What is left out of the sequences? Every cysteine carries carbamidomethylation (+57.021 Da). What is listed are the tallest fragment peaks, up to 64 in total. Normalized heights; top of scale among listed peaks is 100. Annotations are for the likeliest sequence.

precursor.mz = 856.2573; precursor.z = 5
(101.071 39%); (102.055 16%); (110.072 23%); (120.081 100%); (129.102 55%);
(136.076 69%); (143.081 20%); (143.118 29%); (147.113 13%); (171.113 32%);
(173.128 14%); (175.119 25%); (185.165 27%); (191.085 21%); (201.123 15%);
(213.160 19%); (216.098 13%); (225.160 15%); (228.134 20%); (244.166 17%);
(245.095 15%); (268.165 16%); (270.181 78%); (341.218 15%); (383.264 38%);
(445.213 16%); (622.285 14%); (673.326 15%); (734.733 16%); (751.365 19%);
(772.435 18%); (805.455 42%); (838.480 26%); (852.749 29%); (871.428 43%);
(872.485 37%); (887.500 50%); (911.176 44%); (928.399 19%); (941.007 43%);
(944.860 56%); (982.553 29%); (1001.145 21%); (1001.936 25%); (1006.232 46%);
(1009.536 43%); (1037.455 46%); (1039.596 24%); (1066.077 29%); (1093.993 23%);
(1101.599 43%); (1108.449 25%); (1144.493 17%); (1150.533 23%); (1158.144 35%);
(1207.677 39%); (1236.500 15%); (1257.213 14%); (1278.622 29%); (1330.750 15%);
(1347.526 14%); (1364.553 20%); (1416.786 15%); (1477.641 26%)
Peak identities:
175.12 → y1
872.49 → y15(2+)
941.01 → y16(2+)
1009.54 → y17(2+)
1066.08 → y18(2+)
1101.60 → y19(2+)
734.73 → y19(3+)
1158.14 → y20(2+)
772.44 → y20(3+)
1207.68 → y21(2+)
805.46 → y21(3+)
1257.21 → y22(2+)
838.48 → y22(3+)
1330.75 → y23(2+)
887.50 → y23(3+)
911.18 → y24(3+)
1416.79 → y25(2+)
944.86 → y25(3+)
982.55 → y26(3+)
1006.23 → y27(3+)
673.33 → b7
1144.49 → b12-H2O
191.09 → a2
143.12 → GL-CO internal
171.11 → GL internal
173.13 → TV-CO internal
185.17 → LV-CO internal
201.12 → TV internal
213.16 → LV internal
228.13 → GGL internal
270.18 → GLV internal
341.22 → GLAV internal
383.26 → VVIA internal
101.07 → imm. Q
102.06 → imm. E
110.07 → imm. H
120.08 → imm. F
ID: SMQGGLVGSDETVALTAFVVIALHHGLAVFPEKNSEQLRR
Certainty: 90%
Modifications: none; Mass error: +1.7 ppm; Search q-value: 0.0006; Residues whose order the peaks leave open: S1-V7, G8-V13, G26-R39

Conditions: Digestion enzyme: trypsin. What were the spectra measured on? Q Exactive HF-X.